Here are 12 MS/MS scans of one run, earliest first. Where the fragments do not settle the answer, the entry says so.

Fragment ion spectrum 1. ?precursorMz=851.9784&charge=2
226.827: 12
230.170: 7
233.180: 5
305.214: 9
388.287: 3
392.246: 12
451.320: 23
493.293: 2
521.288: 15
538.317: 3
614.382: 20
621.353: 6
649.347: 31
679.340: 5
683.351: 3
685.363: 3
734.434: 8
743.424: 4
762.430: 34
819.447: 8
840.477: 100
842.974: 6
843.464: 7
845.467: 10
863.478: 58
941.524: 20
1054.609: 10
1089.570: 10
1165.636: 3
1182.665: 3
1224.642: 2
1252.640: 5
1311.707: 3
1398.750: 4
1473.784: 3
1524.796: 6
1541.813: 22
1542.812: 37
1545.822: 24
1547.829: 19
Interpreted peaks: 451.320 (y1 +K[TMTpro]) | 614.382 (y2 +Y) | 743.424 (y3 +E) | 840.477 (y4 +P) | 941.524 (y5 +T) | 1054.609 (y6 +L) | 1182.665 (y7 +Q) | 1311.707 (y8 +E) | 392.246 (b1 +[TMTpro]-S) | 521.288 (b2 +E) | 649.347 (b3 +Q) | 762.430 (b4 +L) | 863.478 (b5 +T) | 1089.570 (b7 +PE) | 1252.640 (b8 +Y) | 1165.636 (y7-NH3) | 845.467 (b5-H2O) | 493.293 (a2) | 621.353 (a3) | 734.434 (a4) | 1224.642 (a8) | 842.974 (parent-H2O++) | 843.464 (parent-NH3++) | 305.214 (whole tag)
Peptide: [TMTpro]-SEQLTPEYK[TMTpro] (near certain, 99%)
Modifications: a TMTpro tag on the N-terminus and a TMTpro tag on K9
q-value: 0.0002
Protein: Maleylacetoacetate isomerase / glutathione S-transferase (maiA, Q6MR10)
Protein positions: 47-55
Order not shown by the fragments: none

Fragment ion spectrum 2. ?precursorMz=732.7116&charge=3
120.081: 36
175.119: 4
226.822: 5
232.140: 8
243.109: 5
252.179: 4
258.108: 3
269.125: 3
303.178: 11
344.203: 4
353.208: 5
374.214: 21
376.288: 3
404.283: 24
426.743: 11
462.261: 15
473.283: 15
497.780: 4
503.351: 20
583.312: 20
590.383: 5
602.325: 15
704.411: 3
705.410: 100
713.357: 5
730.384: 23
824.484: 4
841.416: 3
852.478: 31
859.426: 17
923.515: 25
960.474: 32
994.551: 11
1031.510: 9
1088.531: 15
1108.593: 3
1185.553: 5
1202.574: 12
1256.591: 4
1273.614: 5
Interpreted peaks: 175.119 (y1 +R) | 232.140 (y2 +G) | 303.178 (y3 +A) | 374.214 (y4 +A) | 473.283 (y5 +V) | 602.325 (y6 +E) | 730.384 (y7 +Q) | 859.426 (y8 +E) | 960.474 (y9 +T) | 1031.510 (y10 +A) | 1088.531 (y11 +G) | 1202.574 (y12 +N) | 1273.614 (y13 +A) | 404.283 (b1 +[TMTpro]-V) | 503.351 (b2 +V) | 590.383 (b3 +S) | 705.410 (b4 +D) | 852.478 (b5 +F) | 923.515 (b6 +A) | 994.551 (b7 +A) | 1108.593 (b8 +N) | 713.357 (y7-NH3) | 841.416 (y8-H2O) | 1185.553 (y12-NH3) | 1256.591 (y13-NH3) | 376.288 (a1) | 824.484 (a5) | 243.109 (internal-ANG) | 258.108 (internal-EQ) | 120.081 (F immonium)
Peptide: [TMTpro]-VVSDFAANGATEQEVAAGR (near certain, 99%)
Modifications: a TMTpro tag on the N-terminus
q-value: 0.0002
Protein: Peptidase, M16 family (Bd1078, Q6MNZ4)
Protein positions: 368-386
Order not shown by the fragments: none

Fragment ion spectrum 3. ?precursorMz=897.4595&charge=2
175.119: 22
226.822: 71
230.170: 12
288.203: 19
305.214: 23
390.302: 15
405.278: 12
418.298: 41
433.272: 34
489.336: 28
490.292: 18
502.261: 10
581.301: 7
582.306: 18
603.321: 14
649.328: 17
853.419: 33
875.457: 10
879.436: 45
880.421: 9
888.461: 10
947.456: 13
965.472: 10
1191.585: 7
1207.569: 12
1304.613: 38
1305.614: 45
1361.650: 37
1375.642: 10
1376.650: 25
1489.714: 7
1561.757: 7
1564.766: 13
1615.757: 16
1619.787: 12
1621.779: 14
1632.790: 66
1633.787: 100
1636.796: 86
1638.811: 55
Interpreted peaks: 175.119 (y1 +R) | 288.203 (y2 +L) | 603.321 (y4 +WE) | 947.456 (y8) | 1207.569 (y10 +PY) | 1304.613 (y11 +P) | 1361.650 (y12 +G) | 433.272 (b1 +[TMTpro]-Q) | 490.292 (b2 +G) | 1191.585 (b9) | 1619.787 (b12 +WEL) | 405.278 (a1) | 888.461 (parent-H2O++) | 305.214 (whole tag) | 1305.614 (y11 isotope)
Peptide: [TMTpro]-QGPPYGGTEWELR (very likely, 95%)
Modifications: a TMTpro tag on the N-terminus
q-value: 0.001
Protein: Methyltransferase domain-containing protein (Bd3584, Q6MHG2)
Protein positions: 299-311
Order not shown by the fragments: P4-Y5, G6-E9, W10-E11

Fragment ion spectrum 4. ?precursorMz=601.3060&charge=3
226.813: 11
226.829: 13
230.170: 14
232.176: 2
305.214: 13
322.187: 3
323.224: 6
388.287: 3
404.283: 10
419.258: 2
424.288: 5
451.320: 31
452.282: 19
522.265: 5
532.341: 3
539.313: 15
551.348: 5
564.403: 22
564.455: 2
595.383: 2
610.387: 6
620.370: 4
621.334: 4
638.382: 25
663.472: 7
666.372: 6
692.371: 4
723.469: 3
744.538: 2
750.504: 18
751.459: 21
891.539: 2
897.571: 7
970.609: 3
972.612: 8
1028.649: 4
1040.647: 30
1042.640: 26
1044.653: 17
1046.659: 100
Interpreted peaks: 322.187 (y2 +FR) | 522.265 (y4 +AE) | 621.334 (y5 +V) | 692.371 (y6 +A) | 404.283 (b1 +[TMTpro]-V) | 551.348 (b2 +F) | 666.372 (b3 +D) | 638.382 (a3) | 305.214 (whole tag)
Peptide: [TMTpro]-VFDSNDQAVAEFR (very likely, 90%)
Modifications: a TMTpro tag on the N-terminus
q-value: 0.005
Protein: DUF4442 domain-containing protein (Bd3581, Q6MHG4)
Protein positions: 183-195
Order not shown by the fragments: S4-Q7, A10-E11, F12-R13

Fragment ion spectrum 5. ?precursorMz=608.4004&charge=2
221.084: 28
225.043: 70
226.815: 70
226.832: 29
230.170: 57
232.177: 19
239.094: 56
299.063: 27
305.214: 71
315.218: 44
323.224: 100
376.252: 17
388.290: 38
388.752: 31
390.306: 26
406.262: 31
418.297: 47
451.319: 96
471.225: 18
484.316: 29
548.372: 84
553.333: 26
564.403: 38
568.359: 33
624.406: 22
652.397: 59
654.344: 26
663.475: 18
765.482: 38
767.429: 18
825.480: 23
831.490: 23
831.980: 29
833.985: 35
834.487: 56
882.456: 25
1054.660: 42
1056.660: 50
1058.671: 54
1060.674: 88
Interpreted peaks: no ion series assigned
Peptide: no reliable match

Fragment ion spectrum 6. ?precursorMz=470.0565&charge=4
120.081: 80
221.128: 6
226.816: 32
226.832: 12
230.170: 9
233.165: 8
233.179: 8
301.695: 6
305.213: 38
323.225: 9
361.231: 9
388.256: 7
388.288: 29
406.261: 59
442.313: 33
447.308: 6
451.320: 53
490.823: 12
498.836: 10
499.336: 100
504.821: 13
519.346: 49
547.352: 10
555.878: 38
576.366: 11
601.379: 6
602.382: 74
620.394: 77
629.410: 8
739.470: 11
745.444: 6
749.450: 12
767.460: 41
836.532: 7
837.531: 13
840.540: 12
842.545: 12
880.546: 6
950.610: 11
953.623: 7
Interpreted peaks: 451.320 (y1 +K[TMTpro]) | 442.313 (y2++ +K[TMTpro]) | 499.336 (y3++ +N) | 555.878 (y4++ +L) | 629.410 (y5++ +F) | 406.261 (b1 +[TMTpro]-T) | 519.346 (b2 +L) | 620.394 (b3 +T) | 767.460 (b4 +F) | 880.546 (b5 +L) | 490.823 (y3-NH3++) | 602.382 (b3-H2O) | 749.450 (b4-H2O) | 739.470 (a4) | 547.352 (internal-NK[TMTpro]) | 120.081 (F immonium) | 305.213 (whole tag)
Peptide: [TMTpro]-TLTFLNK[TMTpro]K[TMTpro] (near certain, 99%)
Modifications: a TMTpro tag on the N-terminus, a TMTpro tag on K7 and a TMTpro tag on K8
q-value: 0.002
Protein: Large ribosomal subunit protein uL22 (rplV, Q6MJ19)
Protein positions: 35-42
Order not shown by the fragments: none

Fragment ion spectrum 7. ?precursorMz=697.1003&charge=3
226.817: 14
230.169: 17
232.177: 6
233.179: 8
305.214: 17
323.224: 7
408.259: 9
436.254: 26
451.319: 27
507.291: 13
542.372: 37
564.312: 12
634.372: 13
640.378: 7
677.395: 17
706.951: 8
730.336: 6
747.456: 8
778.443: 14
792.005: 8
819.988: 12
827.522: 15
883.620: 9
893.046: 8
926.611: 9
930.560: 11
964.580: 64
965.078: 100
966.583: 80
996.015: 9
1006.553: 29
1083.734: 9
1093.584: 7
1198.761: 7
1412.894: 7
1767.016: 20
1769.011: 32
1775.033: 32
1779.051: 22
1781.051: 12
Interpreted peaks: 451.319 (y1 +K[TMTpro]) | 883.620 (y2 +K[TMTpro]) | 1083.734 (y4 +SL) | 542.372 (y4++) | 1198.761 (y5 +D) | 1412.894 (y7 +TL) | 706.951 (y7++) | 792.005 (y9++ +GL) | 827.522 (y10++ +A) | 436.254 (b1 +[TMTpro]-M) | 507.291 (b2 +A) | 564.312 (b3 +G) | 677.395 (b4 +L) | 778.443 (b5 +T) | 1006.553 (b7 +LD) | 1093.584 (b8 +S) | 819.988 (b10++ +LK[TMTpro]) | 408.259 (a1) | 305.214 (whole tag)
Peptide: [TMTpro]-MAGLTLDSLK[TMTpro]K[TMTpro] (near certain, 99%)
Modifications: a TMTpro tag on the N-terminus, a TMTpro tag on K10 and a TMTpro tag on K11
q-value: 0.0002
Protein: Transketolase-like pyrimidine-binding domain-containing protein (Bd3475, Q6MHR5)
Protein positions: 115-125
Order not shown by the fragments: none

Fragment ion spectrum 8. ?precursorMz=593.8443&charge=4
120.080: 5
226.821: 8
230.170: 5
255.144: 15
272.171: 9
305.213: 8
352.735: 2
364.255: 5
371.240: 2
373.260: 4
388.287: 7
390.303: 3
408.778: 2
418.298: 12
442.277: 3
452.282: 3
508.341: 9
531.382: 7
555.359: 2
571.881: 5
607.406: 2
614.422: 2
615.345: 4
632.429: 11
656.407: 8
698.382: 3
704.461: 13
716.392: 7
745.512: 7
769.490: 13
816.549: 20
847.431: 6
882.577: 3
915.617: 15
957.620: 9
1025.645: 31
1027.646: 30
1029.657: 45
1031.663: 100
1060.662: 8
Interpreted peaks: 508.341 (y2 +GK[TMTpro]) | 607.406 (y3 +V) | 704.461 (y4 +P) | 352.735 (y4++) | 452.282 (b1 +[TMTpro]-F) | 615.345 (b2 +Y) | 716.392 (b3 +T) | 847.431 (b4 +M) | 698.382 (b3-H2O) | 120.080 (F immonium) | 305.213 (whole tag)
Peptide: [TMTpro]-FYTMFNQK[TMTpro]PVGK[TMTpro] (very likely, 90%)
Modifications: a TMTpro tag on the N-terminus, a TMTpro tag on K8 and a TMTpro tag on K12
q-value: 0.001
Protein: NADH dehydrogenase I chain E (nuoE, Q6MIR6)
Protein positions: 68-79
Order not shown by the fragments: F5-K8, G11-K12
Another precursor seems to contribute: [TMTpro]-LITIAVPR (2+), giving 272.171 (y2) | 371.240 (y3) | 442.277 (y4) | 531.382 (b2) | 555.359 (y5) | 632.429 (b3) | 656.407 (y6) | 745.512 (b4) | 769.490 (y7) | 816.549 (b5) | 915.617 (b6)

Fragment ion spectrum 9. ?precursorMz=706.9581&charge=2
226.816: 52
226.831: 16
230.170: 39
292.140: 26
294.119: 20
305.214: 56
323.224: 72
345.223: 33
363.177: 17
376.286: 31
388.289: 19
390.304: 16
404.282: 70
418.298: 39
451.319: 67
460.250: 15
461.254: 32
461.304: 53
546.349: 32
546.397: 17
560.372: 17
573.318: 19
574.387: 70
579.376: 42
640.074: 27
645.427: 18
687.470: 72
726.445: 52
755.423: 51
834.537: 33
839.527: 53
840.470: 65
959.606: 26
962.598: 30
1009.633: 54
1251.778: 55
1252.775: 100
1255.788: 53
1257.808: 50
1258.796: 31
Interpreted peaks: 451.319 (y1 +K[TMTpro]) | 579.376 (y2 +Q) | 726.445 (y3 +F) | 839.527 (y4 +L) | 1009.633 (y6 +GI) | 404.282 (b1 +[TMTpro]-V) | 461.304 (b2 +G) | 574.387 (b3 +I) | 687.470 (b4 +L) | 834.537 (b5 +F) | 962.598 (b6 +Q) | 376.286 (a1) | 546.397 (a3) | 305.214 (whole tag)
Peptide: [TMTpro]-VGILFQK[TMTpro] (very likely, 90%)
Modifications: a TMTpro tag on the N-terminus and a TMTpro tag on K7
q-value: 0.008
Protein: ABC transporter, ATP-binding protein (Bd3807, Q6MGW2)
Protein positions: 82-88
Order not shown by the fragments: none

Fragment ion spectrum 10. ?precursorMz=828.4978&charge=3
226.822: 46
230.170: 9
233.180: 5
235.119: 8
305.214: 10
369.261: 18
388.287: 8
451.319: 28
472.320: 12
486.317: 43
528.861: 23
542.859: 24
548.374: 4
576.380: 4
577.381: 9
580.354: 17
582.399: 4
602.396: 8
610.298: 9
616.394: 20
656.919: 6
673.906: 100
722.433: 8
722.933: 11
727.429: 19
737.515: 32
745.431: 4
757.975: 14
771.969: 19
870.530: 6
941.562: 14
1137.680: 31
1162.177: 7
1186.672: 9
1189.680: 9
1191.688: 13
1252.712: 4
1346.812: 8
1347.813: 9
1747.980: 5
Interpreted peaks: 451.319 (y1 +K[TMTpro]) | 727.429 (y3 +FE) | 941.562 (y5 +LT) | 1137.680 (y7 +PV) | 1252.712 (y8 +D) | 737.515 (b1 +[TMTpro]-K[TMTpro]) | 369.261 (b1++) | 486.317 (b3++ +PH) | 542.859 (b4++ +L) | 616.394 (b5++ +F) | 1346.812 (b6 +D) | 673.906 (b6++) | 722.433 (b7++ +P) | 771.969 (b8++ +V) | 235.119 (internal-PH) | 610.298 (internal-PHLFD) | 305.214 (whole tag) | 722.933 (b7++ isotope) | 1347.813 (b6 isotope)
Peptide: [TMTpro]-K[TMTpro]PHLFDPVLTFEK[TMTpro] (near certain, 99%)
Modifications: a TMTpro tag on the N-terminus, a TMTpro tag on K1 and a TMTpro tag on K13
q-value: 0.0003
Protein: 2-oxoisovalerate dehydrogenase subunit alpha (Bd0972, Q6MP90)
Protein positions: 306-318
Order not shown by the fragments: P2-H3, L9-T10, F11-E12

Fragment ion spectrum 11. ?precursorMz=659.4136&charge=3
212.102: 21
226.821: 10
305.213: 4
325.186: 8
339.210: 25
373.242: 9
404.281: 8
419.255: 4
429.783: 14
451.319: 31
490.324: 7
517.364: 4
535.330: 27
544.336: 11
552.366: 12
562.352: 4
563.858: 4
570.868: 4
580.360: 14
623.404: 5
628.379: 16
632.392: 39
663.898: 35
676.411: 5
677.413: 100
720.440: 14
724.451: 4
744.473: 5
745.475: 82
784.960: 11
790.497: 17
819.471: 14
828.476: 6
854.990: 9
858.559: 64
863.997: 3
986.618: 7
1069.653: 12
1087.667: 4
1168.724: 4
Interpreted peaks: 451.319 (y1 +K[TMTpro]) | 580.360 (y2 +E) | 677.413 (y3 +P) | 339.210 (y3++) | 790.497 (y4 +I) | 404.281 (b1 +[TMTpro]-V) | 517.364 (b2 +L) | 632.392 (b3 +D) | 745.475 (b4 +L) | 858.559 (b5 +L) | 986.618 (b6 +Q) | 1087.667 (b7 +T) | 562.352 (y2-H2O) | 1069.653 (b7-H2O) | 1168.724 (b8-H2O) | 305.213 (whole tag)
Peptide: [TMTpro]-VLDLLQTVIPEK[TMTpro] (near certain, 99%)
Modifications: a TMTpro tag on the N-terminus and a TMTpro tag on K12
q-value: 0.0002
Protein: Fimbrial assembly membrane protein (pilN, Q6MPI9)
Protein positions: 122-133
Order not shown by the fragments: none

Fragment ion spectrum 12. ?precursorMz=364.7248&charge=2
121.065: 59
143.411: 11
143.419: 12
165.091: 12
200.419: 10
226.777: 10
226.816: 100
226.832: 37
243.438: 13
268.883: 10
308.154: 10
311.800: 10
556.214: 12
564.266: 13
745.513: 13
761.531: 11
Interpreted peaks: no ion series assigned
Peptide: no confident match

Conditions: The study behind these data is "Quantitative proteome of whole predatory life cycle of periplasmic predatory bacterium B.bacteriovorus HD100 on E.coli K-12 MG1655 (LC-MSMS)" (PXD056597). The biological source of the sample is Bdellovibrio bacteriovorus HD100. Sample conditions: strain: HD100 and K-12 MG1655; material: cell pellet; genotype: wild type; medium: Ca/HEPES buffer. Peptides were generated by digestion with trypsin. Note that the instrument was Orbitrap Fusion Lumos.